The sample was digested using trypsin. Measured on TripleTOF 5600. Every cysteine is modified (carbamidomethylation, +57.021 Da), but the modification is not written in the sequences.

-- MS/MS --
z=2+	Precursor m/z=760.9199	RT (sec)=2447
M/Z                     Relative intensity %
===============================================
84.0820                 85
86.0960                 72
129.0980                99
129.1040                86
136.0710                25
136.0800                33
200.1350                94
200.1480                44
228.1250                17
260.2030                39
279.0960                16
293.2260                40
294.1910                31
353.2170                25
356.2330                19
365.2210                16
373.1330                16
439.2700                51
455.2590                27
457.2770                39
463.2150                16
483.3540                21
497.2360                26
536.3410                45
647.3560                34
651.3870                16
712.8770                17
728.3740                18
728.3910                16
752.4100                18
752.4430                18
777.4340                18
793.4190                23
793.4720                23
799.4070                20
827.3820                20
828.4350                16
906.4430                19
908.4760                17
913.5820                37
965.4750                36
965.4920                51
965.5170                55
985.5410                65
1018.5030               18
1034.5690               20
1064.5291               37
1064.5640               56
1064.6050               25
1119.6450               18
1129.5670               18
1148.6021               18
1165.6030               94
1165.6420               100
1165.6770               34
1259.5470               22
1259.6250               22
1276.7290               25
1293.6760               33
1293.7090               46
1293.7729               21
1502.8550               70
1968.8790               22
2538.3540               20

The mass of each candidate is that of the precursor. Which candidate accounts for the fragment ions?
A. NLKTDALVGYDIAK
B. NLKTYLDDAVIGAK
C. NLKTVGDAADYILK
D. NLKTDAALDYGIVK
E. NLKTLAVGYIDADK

It's C: NLKTVGDAADYILK. Matched b and y ions: 6 for A, 6 for B, 10 for C, 6 for D and 6 for E.

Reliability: 99%
Peaks accounted for: 84.0820 is K-17 immonium, 86.0960 is L/I immonium, 129.1040 is y1-18, 356.2330 is b3, 373.1330 is int DAAD, 439.2700 is b4-18, 457.2770 is b4, 463.2150 is int ADYI, 536.3410 is y4, 647.3560 is y12(2+), 728.3910 is b7, 752.4100 is precursor-17(2+), 908.4760 is y8, 965.4920 is y9, 1064.5640 is y10, 1148.6021 is y11-17, 1165.6030 is y11, 1293.7090 is y12